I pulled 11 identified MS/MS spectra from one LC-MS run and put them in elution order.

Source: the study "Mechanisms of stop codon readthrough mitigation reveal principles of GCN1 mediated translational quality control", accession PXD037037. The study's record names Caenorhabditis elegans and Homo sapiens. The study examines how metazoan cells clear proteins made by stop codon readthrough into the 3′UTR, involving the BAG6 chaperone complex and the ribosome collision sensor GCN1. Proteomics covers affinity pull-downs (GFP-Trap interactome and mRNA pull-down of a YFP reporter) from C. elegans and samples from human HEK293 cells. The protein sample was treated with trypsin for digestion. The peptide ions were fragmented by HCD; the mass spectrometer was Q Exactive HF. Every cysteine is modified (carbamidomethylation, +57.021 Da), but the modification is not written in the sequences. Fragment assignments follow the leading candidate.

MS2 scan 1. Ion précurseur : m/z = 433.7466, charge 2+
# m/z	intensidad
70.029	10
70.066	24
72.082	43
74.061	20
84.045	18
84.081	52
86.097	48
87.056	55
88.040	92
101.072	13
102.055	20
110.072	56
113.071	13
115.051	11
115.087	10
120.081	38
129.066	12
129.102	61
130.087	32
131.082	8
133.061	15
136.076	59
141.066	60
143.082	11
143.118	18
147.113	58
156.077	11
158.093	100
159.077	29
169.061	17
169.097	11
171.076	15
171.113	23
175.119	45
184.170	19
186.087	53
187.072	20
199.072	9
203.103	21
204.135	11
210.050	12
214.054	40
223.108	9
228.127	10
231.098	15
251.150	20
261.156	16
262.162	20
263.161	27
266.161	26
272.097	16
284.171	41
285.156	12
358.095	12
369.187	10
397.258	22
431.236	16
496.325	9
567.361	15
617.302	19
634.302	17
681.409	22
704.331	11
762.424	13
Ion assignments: 147.113 [y1 +K]; 284.171 [y2 +H]; 397.258 [y3 +L]; 496.325 [y4 +V]; 567.361 [y5 +A]; 681.409 [y6 +N]; 186.087 [b2 +NA]; 129.102 [y1-H2O]; 130.087 [y1-NH3]; 266.161 [y2-H2O]; 169.061 [b2-NH3]; 87.056 [a1]; 158.093 [a2]; 285.156 [int(NAV)]; 72.082 [imm(V)]; 84.081 [imm(K-NH3)]; 86.097 [imm(L/I)]; 110.072 [imm(H)]
Best match: NANAVLHK (very high, 99%)
Modifications: none | Calculated monoisotopic mass: 865.4770 Da | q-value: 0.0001 | Precursor neutral mass: 865.479 Da

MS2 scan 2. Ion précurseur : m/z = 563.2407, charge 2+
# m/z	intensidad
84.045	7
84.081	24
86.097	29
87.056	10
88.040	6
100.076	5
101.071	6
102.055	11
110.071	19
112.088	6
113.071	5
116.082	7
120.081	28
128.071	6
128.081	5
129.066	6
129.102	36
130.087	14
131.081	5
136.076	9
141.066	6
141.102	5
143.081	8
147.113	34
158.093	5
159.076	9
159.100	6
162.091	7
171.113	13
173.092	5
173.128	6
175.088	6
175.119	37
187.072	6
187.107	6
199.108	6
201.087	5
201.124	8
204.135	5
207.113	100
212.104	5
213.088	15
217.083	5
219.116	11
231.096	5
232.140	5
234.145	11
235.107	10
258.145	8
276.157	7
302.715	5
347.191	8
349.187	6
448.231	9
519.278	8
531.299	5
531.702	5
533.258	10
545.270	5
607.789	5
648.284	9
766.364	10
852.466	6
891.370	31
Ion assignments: 147.113 [y1 +K]; 276.157 [y2 +E]; 347.191 [y3 +A]; 533.258 [y5 +GE]; 648.284 [y6 +D]; 891.370 [y9 +GGE]; 235.107 [b2 +SF]; 129.102 [y1-H2O]; 130.087 [y1-NH3]; 258.145 [y2-H2O]; 207.113 [a2]; 84.045 [imm(E-H2O)]; 84.081 [imm(K-NH3)]; 88.040 [imm(D)]; 102.055 [imm(E)]; 120.081 [imm(F)]
Best match: SFGGEDGEAEK (very high, 99%)
Modifications: none | Calculated monoisotopic mass: 1124.4622 Da | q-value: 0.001 | Precursor neutral mass: 1124.467 Da

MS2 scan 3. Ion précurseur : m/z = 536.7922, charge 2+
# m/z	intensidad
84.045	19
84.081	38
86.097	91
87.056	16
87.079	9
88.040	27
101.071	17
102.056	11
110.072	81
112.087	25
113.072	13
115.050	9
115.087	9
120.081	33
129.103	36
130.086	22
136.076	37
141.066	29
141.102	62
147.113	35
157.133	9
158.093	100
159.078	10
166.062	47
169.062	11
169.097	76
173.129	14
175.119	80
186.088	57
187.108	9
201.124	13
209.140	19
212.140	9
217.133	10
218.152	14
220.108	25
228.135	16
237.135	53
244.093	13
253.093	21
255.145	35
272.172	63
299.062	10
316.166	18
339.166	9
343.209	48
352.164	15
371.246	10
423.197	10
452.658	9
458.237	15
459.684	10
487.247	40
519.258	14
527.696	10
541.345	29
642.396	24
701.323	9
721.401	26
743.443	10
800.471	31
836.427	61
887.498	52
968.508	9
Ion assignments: 175.119 [y1 +R]; 272.172 [y2 +P]; 371.246 [y3 +V]; 541.345 [y5 +GL]; 642.396 [y6 +T]; 743.443 [y7 +T]; 800.471 [y8 +G]; 887.498 [y9 +S]; 186.088 [b2 +NA]; 255.145 [y2-NH3]; 169.062 [b2-NH3]; 87.056 [a1]; 158.093 [a2]; 86.097 [imm(L/I)]; 112.087 [imm(R-NH3)]
Best match: NASGTTGLVPR (very high, 99%)
Modifications: none | Calculated monoisotopic mass: 1071.5673 Da | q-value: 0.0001 | Precursor neutral mass: 1071.570 Da

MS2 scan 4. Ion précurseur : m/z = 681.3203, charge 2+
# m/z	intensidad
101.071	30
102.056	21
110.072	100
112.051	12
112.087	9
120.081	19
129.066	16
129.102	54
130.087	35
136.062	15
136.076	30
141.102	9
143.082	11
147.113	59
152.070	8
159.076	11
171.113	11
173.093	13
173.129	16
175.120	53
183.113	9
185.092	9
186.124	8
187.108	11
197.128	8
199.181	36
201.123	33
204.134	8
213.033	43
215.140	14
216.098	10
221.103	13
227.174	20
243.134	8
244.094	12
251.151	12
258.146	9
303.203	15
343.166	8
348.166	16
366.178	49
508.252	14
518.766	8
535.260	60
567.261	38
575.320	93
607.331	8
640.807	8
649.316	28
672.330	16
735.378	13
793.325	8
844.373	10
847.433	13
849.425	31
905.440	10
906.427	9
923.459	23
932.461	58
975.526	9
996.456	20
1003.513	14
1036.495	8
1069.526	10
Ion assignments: 175.120 [y1 +R]; 508.252 [y4 +GFE]; 607.331 [y5 +V]; 735.378 [y6 +Q]; 849.425 [y7 +N]; 996.456 [y8 +M[Oxidation]]; 567.261 [y9²⁺ +H]; 366.178 [b3 +DIH]; 932.461 [y8-CH4SO]; 1069.526 [y9-CH4SO]; 535.260 [y9-CH4SO²⁺]; 348.166 [b3-H2O]; 201.123 [a2]; 649.316 [precursor-CH4SO²⁺]; 101.071 [imm(Q)]; 102.056 [imm(E)]; 110.072 [imm(H)]; 112.087 [imm(R-NH3)]; 120.081 [imm(F)]
Best match: DIHM[Oxidation]NQVGFER (very high, 99%)
Modifications: oxidation on M4 | Calculated monoisotopic mass: 1360.6194 Da | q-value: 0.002 | Precursor neutral mass: 1360.626 Da

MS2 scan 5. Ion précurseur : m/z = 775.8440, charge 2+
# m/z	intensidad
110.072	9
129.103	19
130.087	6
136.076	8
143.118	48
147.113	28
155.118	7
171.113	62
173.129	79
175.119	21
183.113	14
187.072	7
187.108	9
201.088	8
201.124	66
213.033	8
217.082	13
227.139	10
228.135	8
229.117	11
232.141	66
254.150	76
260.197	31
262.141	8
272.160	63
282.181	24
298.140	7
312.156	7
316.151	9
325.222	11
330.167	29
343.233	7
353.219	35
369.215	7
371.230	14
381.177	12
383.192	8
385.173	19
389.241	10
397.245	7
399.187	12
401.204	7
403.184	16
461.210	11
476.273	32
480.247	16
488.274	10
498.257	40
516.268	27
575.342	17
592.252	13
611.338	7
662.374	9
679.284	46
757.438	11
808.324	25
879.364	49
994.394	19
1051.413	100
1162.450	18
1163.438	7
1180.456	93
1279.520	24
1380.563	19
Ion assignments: 175.119 [y1 +R]; 232.141 [y2 +G]; 461.210 [y4 +ND]; 592.252 [y5 +M]; 679.284 [y6 +S]; 808.324 [y7 +E]; 879.364 [y8 +A]; 994.394 [y9 +D]; 1051.413 [y10 +G]; 1180.456 [y11 +E]; 1279.520 [y12 +V]; 1380.563 [y13 +T]; 171.113 [b2 +AV]; 272.160 [b3 +T]; 371.230 [b4 +V]; 1162.450 [y11-H2O]; 1163.438 [y11-NH3]; 254.150 [b3-H2O]; 353.219 [b4-H2O]; 143.118 [a2]; 343.233 [a4]; 173.129 [int(VT-CO)]; 183.113 [int(VT-H2O)]; 187.072 [int(EG)]; 201.088 [int(AE)]; 201.124 [int(VT)]; 217.082 [int(ES)]; 229.117 [int(VE)]; 312.156 [int(TVE-H2O)]; 330.167 [int(TVE)]
Best match: AVTVEGDAESMNDGR (very high, 99%)
Modifications: none | Calculated monoisotopic mass: 1549.6678 Da | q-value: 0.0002 | Precursor neutral mass: 1549.673 Da

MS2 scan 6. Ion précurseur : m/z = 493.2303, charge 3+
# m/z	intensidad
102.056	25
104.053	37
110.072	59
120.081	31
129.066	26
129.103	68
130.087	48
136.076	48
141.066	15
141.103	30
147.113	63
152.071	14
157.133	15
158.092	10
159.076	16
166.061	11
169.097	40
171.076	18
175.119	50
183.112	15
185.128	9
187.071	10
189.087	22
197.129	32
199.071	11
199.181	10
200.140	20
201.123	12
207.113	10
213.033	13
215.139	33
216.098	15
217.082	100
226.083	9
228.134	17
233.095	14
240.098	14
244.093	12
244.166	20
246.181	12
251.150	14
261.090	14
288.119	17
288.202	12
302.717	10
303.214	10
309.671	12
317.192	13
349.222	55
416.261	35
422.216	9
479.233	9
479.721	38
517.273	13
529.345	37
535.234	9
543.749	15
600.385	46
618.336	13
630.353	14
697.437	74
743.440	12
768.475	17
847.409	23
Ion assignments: 147.113 [y1 +K]; 303.214 [y2 +R]; 618.336 [y4 +WE]; 309.671 [y4²⁺]; 847.409 [y7 +GGD]; 129.103 [y1-H2O]; 130.087 [y1-NH3]; 479.233 [y8-H2O²⁺]; 479.721 [y8-NH3²⁺]; 543.749 [y9-H2O²⁺]; 102.056 [a1]; 215.139 [a2]; 104.053 [imm(M)]
Best match: ELMEQGGDWERK (high, 90%)
Modifications: none | Calculated monoisotopic mass: 1476.6667 Da | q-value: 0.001 | Precursor neutral mass: 1476.669 Da

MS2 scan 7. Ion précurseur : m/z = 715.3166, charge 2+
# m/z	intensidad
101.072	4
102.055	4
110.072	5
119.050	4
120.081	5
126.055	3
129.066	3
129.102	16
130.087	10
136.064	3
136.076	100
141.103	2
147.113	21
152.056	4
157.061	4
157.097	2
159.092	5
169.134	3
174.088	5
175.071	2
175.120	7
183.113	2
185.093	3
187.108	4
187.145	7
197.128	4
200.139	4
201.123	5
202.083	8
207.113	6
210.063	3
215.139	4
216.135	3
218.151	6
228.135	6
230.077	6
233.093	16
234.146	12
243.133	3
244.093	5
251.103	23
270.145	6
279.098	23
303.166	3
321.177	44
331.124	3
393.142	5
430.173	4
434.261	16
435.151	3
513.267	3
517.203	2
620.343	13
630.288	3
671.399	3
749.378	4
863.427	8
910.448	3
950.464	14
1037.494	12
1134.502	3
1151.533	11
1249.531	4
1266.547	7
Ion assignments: 147.113 [y1 +K]; 234.146 [y2 +S]; 321.177 [y3 +S]; 434.261 [y4 +I]; 620.343 [y5 +W]; 749.378 [y6 +E]; 863.427 [y7 +N]; 950.464 [y8 +S]; 1037.494 [y9 +S]; 1151.533 [y10 +N]; 1266.547 [y11 +D]; 279.098 [b2 +YD]; 393.142 [b3 +N]; 129.102 [y1-H2O]; 130.087 [y1-NH3]; 216.135 [y2-H2O]; 303.166 [y3-H2O]; 1134.502 [y10-NH3]; 1249.531 [y11-NH3]; 251.103 [a2]; 157.061 [int(SS-H2O)]; 174.088 [int(NS-CO)]; 175.071 [int(SS)]; 183.113 [int(IS-H2O)]; 201.123 [int(IS)]; 202.083 [int(NS)]; 230.077 [int(DN)]; 244.093 [int(NE)]; 331.124 [int(SNE)]; 430.173 [int(NEW)]; 517.203 [int(SNEW)]; 102.055 [imm(E)]; 136.076 [imm(Y)]; 159.092 [imm(W)]
Best match: YDNSSNEWISSK (very high, 99%)
Modifications: none | Calculated monoisotopic mass: 1428.6157 Da | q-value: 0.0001 | Precursor neutral mass: 1428.619 Da

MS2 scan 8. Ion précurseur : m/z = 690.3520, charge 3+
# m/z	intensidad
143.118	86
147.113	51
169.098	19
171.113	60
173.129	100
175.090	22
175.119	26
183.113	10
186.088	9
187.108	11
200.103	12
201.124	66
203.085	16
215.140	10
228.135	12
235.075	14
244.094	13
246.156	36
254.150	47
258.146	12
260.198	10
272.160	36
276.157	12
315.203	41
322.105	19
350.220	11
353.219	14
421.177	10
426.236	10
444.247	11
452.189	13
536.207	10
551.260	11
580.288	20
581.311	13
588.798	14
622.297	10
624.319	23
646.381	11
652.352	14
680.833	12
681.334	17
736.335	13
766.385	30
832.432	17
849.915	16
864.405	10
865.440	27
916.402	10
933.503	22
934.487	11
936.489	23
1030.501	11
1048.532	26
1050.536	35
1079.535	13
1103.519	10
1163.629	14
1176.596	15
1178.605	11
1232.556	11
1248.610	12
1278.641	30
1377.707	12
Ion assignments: 147.113 [y1 +K]; 315.203 [y3 +PA]; 444.247 [y4 +E]; 581.311 [y5 +H]; 652.352 [y6 +A]; 766.385 [y7 +N]; 865.440 [y8 +V]; 936.489 [y9 +A]; 1050.536 [y10 +N]; 1163.629 [y11 +L]; 1278.641 [y12 +D]; 1377.707 [y13 +V]; 849.915 [y16²⁺ +SSM[Oxidation]]; 171.113 [b2 +AV]; 272.160 [b3 +T]; 201.124 [y2-NH3]; 426.236 [y4-H2O]; 254.150 [b3-H2O]; 353.219 [b4-H2O]; 143.118 [a2]; 169.098 [int(PA)]; 186.088 [int(NA)]; 187.108 [int(VS)]; 228.135 [int(LN)]; 235.075 [int(SM[Oxidation])]; 322.105 [int(SSM[Oxidation])]; 421.177 [int(VSSM[Oxidation])]; 452.189 [int(NAHE)]
Best match: AVTVSSM[Oxidation]VDLNAVNAHEPAK (very high, 99%)
Modifications: oxidation on M7 | Calculated monoisotopic mass: 2068.0259 Da | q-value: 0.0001 | Precursor neutral mass: 2068.034 Da

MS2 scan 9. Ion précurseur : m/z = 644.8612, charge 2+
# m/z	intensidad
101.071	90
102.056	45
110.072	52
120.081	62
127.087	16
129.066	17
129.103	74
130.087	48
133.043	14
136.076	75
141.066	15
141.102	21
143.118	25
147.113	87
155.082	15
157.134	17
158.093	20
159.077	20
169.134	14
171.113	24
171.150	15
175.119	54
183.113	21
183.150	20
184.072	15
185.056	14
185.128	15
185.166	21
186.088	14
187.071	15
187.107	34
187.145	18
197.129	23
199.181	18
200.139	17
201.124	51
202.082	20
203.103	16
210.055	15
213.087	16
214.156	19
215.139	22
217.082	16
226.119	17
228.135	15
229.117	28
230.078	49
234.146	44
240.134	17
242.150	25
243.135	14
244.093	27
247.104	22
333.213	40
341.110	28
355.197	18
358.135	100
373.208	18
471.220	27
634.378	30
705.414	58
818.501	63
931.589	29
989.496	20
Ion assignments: 147.113 [y1 +K]; 234.146 [y2 +S]; 333.213 [y3 +V]; 634.378 [y6 +STI]; 705.414 [y7 +A]; 818.501 [y8 +L]; 931.589 [y9 +L]; 230.078 [b2 +ND]; 358.135 [b3 +Q]; 471.220 [b4 +L]; 129.103 [y1-H2O]; 130.087 [y1-NH3]; 341.110 [b3-NH3]; 202.082 [a2]; 373.208 [int(LAST)]; 101.071 [imm(Q)]
Best match: NDQLLASTIVSK (very high, 99%)
Modifications: none | Calculated monoisotopic mass: 1287.7034 Da | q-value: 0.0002 | Precursor neutral mass: 1287.708 Da

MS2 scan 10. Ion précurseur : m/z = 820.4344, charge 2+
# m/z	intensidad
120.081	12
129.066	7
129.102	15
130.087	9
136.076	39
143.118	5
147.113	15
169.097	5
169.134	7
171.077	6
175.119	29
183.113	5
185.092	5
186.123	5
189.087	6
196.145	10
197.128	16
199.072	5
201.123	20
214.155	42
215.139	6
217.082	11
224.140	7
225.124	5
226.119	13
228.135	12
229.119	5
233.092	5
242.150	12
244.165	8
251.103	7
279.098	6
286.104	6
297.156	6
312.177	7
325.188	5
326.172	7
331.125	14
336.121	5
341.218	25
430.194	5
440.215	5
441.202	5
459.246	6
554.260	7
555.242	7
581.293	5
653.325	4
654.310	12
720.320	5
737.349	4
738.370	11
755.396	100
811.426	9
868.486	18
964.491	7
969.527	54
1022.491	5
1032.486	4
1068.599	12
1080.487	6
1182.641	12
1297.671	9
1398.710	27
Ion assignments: 175.119 [y1 +R]; 312.177 [y2 +H]; 459.246 [y3 +F]; 755.396 [y6 +PAQ]; 868.486 [y7 +I]; 969.527 [y8 +T]; 1068.599 [y9 +V]; 1182.641 [y10 +N]; 1297.671 [y11 +D]; 1398.710 [y12 +T]; 242.150 [b2 +QI]; 738.370 [y6-NH3]; 224.140 [b2-H2O]; 225.124 [b2-NH3]; 325.188 [b3-H2O]; 326.172 [b3-NH3]; 440.215 [b4-H2O]; 441.202 [b4-NH3]; 554.260 [b5-H2O]; 555.242 [b5-NH3]; 653.325 [b6-H2O]; 654.310 [b6-NH3]; 214.155 [a2]; 811.426 [precursor-H2O²⁺]; 169.097 [int(PA)]; 183.113 [int(VT-H2O)]; 189.087 [int(TD-CO)]; 197.128 [int(IT-H2O)]; 199.072 [int(TD-H2O)]; 201.123 [int(VT)]; 215.139 [int(IT)]; 217.082 [int(TD)]; 297.156 [int(PAQ)]; 331.125 [int(TDN)]; 430.194 [int(TDNV)]; 120.081 [imm(F)]
Best match: QITDNVTIPAQFHR (very high, 99%)
Modifications: none | Calculated monoisotopic mass: 1638.8478 Da | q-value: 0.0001 | Precursor neutral mass: 1638.854 Da

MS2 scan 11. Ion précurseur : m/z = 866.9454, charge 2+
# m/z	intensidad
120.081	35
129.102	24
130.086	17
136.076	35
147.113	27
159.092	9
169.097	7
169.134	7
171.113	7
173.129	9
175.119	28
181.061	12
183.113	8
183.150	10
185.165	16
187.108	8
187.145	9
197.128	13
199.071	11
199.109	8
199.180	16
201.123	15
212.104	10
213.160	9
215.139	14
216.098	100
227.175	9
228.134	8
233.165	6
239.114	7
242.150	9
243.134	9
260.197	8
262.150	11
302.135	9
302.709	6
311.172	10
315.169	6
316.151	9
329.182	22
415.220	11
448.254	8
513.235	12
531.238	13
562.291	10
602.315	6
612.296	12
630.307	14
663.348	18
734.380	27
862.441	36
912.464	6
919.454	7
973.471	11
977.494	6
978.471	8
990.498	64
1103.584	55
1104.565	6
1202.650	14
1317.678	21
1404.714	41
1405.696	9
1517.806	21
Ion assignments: 175.119 [y1 +R]; 262.150 [y2 +S]; 448.254 [y4 +SV]; 562.291 [y5 +N]; 663.348 [y6 +T]; 734.380 [y7 +A]; 862.441 [y8 +Q]; 990.498 [y9 +Q]; 1103.584 [y10 +I]; 1202.650 [y11 +V]; 1317.678 [y12 +D]; 1404.714 [y13 +S]; 1517.806 [y14 +L]; 216.098 [b2 +SQ]; 329.182 [b3 +L]; 531.238 [b5 +SD]; 630.307 [b6 +V]; 973.471 [y9-NH3]; 199.071 [b2-NH3]; 311.172 [b3-H2O]; 513.235 [b5-H2O]; 612.296 [b6-H2O]; 602.315 [a6]; 169.097 [int(SV-H2O)]; 173.129 [int(LS-CO)]; 183.113 [int(LS-H2O)]; 185.165 [int(VI-CO)]; 187.108 [int(SV)]; 201.123 [int(LS)]; 213.160 [int(VI)]; 242.150 [int(QL)]; 302.135 [int(SDV)]; 316.151 [int(LSD)]; 415.220 [int(LSDV)]
Best match: SQLSDVIQQATNSVSR (very high, 99%)
Modifications: none | Calculated monoisotopic mass: 1731.8751 Da | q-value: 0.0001 | Precursor neutral mass: 1731.876 Da